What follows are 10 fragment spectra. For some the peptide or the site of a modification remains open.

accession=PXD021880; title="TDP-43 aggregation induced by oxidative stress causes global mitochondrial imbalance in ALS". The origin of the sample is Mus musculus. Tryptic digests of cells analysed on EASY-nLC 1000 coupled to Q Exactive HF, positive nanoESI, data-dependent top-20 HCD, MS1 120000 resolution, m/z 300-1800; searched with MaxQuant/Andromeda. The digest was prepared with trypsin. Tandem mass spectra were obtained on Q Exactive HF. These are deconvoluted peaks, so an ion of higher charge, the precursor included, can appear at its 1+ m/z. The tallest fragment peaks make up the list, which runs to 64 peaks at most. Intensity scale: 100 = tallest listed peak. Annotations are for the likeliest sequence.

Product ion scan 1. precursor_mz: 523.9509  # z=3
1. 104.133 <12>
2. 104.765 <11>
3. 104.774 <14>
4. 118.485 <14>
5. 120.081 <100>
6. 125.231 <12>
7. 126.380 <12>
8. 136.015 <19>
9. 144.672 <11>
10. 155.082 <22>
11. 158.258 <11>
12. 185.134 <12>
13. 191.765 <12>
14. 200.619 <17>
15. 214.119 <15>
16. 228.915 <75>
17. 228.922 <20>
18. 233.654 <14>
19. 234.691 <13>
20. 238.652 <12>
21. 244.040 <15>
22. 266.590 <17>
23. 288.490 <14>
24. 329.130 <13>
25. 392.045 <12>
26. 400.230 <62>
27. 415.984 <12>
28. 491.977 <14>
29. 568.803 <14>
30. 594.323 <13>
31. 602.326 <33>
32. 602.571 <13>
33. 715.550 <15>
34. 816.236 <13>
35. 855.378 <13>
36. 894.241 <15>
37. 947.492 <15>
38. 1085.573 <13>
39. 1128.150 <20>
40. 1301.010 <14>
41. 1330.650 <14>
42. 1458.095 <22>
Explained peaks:
- 400.230: y3 +PQR
- 200.619: y3²⁺
- 602.326: y5 +TT
- 155.082: b2 +GP
- 594.323: b7
- 120.081: immonium F
Proposed peptide: GPAPLGTFQVTTPQR - 90%
Bonds covered: 4 of 14
Residues the ladder does not order: G1-P2, A3-T7, F8-V10, P13-R15

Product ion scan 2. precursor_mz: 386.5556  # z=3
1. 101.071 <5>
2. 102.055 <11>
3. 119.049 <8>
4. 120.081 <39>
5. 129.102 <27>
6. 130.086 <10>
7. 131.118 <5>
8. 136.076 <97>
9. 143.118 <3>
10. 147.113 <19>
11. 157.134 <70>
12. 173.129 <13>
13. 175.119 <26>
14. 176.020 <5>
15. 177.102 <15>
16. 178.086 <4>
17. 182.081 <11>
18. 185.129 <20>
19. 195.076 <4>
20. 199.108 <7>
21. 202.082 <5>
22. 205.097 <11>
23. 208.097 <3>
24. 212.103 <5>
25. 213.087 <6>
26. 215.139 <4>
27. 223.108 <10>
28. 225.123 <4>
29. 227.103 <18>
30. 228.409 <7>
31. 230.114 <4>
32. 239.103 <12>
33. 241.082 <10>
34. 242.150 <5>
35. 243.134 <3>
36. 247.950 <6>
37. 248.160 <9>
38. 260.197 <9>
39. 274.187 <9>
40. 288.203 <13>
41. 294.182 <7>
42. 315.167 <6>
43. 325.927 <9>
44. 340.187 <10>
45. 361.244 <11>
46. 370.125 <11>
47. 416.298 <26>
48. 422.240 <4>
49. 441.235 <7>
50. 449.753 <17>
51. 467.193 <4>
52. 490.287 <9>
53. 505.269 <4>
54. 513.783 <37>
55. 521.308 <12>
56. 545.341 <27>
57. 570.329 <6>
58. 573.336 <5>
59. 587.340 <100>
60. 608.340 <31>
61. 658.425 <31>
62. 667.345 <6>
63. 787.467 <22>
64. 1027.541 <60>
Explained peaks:
- 175.119: y1 +R
- 288.203: y2 +L
- 416.298: y3 +K
- 545.341: y4 +E
- 658.425: y5 +L
- 787.467: y6 +E
- 242.150: b2 +IQ
- 449.753: y7-H2O²⁺
- 1027.541: y8-NH3
- 513.783: y8-H2O²⁺
- 225.123: b2-NH3
- 101.071: immonium Q
- 102.055: immonium E
Proposed peptide: IQEELEKLR - 99%
Bonds covered: 7 of 8
Residues the ladder does not order: I1-Q2

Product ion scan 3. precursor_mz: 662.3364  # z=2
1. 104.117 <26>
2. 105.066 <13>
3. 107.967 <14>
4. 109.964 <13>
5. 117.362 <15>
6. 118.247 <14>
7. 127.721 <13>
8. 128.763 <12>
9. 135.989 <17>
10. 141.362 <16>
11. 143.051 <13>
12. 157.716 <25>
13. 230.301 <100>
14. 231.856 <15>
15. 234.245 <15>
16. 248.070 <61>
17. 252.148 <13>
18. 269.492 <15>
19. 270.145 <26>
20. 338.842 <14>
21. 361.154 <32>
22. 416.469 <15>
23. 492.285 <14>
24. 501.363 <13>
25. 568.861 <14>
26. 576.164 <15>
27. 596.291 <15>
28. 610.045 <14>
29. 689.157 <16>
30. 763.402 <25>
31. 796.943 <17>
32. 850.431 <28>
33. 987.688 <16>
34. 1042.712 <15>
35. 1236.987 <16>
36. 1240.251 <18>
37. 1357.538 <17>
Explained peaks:
- 492.285: y4
- 763.402: y7 +SPS
- 850.431: y8 +S
- 248.070: b2 +SC[+57.0215]
- 361.154: b3 +L
Proposed peptide: SC[+57.0215]LLSSPSTMLK - 90%
Bonds covered: 5 of 11
Residues the ladder does not order: S1-C2, S6-S8, T9-K12

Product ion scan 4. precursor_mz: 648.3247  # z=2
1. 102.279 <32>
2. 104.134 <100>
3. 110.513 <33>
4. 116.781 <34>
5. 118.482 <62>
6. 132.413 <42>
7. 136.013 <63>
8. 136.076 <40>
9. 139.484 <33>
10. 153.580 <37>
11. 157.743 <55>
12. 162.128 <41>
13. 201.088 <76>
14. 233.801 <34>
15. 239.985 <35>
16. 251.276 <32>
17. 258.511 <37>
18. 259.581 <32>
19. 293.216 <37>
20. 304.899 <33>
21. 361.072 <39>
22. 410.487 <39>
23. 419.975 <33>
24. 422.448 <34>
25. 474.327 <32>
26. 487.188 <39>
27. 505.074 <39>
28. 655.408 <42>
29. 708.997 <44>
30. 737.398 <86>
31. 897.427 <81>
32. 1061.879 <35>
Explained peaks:
- 737.398: y6
- 897.427: y7 +C[+57.0215]
- 201.088: b2 +EA
- 136.076: immonium Y
Proposed peptide: EAVVC[+57.0215]LQSAYR - 90%
Bonds covered: 3 of 10
Residues the ladder does not order: E1-A2, L6-R11

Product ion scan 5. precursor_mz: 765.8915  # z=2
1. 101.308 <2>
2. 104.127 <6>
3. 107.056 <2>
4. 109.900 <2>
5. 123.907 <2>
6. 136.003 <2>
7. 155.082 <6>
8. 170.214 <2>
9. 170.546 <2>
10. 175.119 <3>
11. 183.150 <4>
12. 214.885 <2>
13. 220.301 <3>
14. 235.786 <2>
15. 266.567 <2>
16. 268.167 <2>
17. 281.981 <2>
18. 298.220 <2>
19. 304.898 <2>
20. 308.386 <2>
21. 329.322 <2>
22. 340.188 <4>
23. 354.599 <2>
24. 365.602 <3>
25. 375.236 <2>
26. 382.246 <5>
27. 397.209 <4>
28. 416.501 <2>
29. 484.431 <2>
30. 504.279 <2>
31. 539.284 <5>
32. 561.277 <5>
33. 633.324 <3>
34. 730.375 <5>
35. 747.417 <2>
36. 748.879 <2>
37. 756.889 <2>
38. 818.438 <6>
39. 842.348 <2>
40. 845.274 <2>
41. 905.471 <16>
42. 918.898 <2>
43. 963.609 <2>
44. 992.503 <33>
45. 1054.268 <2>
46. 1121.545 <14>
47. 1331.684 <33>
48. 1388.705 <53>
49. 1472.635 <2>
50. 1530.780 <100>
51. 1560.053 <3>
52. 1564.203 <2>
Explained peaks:
- 818.438: y7
- 905.471: y8 +S
- 992.503: y9 +S
- 539.284: b5
- 756.889: p-H2O²⁺
- 1530.780: p
Proposed peptide: TRPSPSSVDQESLK - 60%

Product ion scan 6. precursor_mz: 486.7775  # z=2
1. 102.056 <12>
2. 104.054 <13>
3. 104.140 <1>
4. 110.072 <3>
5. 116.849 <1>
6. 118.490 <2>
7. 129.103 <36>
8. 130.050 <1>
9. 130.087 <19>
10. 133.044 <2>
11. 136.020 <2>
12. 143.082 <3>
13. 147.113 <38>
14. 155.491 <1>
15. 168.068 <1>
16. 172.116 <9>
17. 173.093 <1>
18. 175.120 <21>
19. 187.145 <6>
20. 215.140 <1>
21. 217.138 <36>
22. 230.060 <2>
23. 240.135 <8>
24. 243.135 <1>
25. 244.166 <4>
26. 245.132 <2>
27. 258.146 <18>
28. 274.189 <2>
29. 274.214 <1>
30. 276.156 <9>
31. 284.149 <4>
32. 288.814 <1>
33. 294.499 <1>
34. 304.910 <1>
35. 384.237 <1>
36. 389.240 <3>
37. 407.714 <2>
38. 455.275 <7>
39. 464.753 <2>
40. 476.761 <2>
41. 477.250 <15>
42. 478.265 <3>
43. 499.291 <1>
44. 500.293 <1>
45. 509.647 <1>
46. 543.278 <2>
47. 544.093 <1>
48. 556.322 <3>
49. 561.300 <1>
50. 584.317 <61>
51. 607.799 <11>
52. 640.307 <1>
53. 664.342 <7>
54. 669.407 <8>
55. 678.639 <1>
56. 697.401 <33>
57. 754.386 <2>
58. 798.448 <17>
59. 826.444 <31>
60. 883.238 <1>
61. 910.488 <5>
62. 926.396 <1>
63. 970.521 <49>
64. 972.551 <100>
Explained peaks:
- 147.113: y1 +K
- 276.156: y2 +E
- 389.240: y3 +I
- 384.237: b3 +RIN
- 455.275: b4 +A
- 584.317: b5 +E
- 697.401: b6 +I
- 826.444: b7 +E
- 129.103: y1-H2O
- 130.087: y1-NH3
- 258.146: y2-H2O
- 284.149: b5-NH3²⁺
- 556.322: a5
- 669.407: a6
- 798.448: a7
- 478.265: p-NH3²⁺
- 972.551: p
- 102.056: immonium E
Proposed peptide: RINAEIEK - 75%

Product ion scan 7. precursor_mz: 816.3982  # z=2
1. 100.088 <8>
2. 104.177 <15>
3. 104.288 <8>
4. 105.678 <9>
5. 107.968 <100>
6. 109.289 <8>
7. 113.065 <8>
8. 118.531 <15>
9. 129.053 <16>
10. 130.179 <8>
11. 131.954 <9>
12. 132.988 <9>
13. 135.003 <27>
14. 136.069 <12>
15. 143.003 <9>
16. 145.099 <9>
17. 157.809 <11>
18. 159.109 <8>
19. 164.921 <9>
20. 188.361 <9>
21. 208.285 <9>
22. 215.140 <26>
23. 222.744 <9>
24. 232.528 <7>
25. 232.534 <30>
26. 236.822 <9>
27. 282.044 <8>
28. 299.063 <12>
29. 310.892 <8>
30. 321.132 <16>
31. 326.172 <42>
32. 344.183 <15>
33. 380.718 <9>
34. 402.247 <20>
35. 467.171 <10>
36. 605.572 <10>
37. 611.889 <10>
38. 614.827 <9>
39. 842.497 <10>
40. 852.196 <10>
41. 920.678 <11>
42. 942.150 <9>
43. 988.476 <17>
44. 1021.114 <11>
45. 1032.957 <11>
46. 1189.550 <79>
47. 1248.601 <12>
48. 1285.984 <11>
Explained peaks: no assignments
Proposed peptide: no confident match

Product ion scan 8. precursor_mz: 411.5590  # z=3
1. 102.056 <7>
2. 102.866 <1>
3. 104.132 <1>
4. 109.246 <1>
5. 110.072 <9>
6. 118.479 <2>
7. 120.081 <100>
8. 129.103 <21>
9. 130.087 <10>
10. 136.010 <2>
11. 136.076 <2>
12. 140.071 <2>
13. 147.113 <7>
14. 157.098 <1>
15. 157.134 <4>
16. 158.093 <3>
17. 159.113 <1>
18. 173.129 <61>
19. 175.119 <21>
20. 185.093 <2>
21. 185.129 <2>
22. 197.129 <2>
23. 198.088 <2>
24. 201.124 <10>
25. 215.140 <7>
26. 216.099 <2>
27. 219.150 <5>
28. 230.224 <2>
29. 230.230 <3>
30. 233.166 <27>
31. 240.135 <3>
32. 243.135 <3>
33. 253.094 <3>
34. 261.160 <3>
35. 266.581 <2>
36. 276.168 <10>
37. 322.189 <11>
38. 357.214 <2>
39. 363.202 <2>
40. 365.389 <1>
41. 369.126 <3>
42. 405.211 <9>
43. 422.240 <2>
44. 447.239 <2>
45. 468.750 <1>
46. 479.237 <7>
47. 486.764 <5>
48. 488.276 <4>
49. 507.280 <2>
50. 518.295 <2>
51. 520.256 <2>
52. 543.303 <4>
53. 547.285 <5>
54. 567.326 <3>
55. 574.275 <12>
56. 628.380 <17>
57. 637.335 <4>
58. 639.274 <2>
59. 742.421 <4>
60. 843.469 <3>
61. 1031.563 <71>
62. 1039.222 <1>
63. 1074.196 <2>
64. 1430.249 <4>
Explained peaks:
- 147.113: y1 +K
- 628.380: y5
- 742.421: y6 +N
- 843.469: y7 +T
- 422.240: y7²⁺
- 486.764: y8²⁺ +E
- 543.303: y9²⁺ +L
- 261.160: b2 +FL
- 129.103: y1-H2O
- 130.087: y1-NH3
- 357.214: y3-H2O
- 363.202: y6-NH3²⁺
- 233.166: a2
- 102.056: immonium E
- 120.081: immonium F
Proposed peptide: FLETNPRVEK - 95%
Bonds covered: 6 of 9
Residues the ladder does not order: P6-E9

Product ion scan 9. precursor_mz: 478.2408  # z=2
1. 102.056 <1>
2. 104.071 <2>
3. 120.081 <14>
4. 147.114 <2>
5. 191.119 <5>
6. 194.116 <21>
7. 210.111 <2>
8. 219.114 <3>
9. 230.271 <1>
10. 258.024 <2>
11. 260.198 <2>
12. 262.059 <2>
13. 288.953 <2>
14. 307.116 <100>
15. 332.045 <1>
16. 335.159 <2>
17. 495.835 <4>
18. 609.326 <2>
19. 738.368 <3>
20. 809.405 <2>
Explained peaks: no assignments
Proposed peptide: no reliable match

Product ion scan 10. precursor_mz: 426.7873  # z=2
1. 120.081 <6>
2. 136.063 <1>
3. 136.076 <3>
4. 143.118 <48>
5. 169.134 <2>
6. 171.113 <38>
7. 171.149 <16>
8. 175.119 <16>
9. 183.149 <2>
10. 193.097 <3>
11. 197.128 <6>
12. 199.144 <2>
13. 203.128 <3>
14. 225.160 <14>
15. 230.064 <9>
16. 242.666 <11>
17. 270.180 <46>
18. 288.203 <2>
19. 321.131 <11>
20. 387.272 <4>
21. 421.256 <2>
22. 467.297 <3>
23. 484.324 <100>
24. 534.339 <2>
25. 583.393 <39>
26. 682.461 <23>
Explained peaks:
- 175.119: y1 +R
- 288.203: y2 +I
- 387.272: y3 +V
- 484.324: y4 +P
- 242.666: y4²⁺
- 583.393: y5 +V
- 682.461: y6 +V
- 171.113: b2 +GL
- 270.180: b3 +V
- 467.297: y4-NH3
- 143.118: a2
- 169.134: VP-CO internal
- 171.149: VV-CO internal
- 197.128: VP internal
- 199.144: VV internal
Proposed peptide: GLVVPVIR - 95%
Bonds covered: 6 of 7
Residues the ladder does not order: G1-L2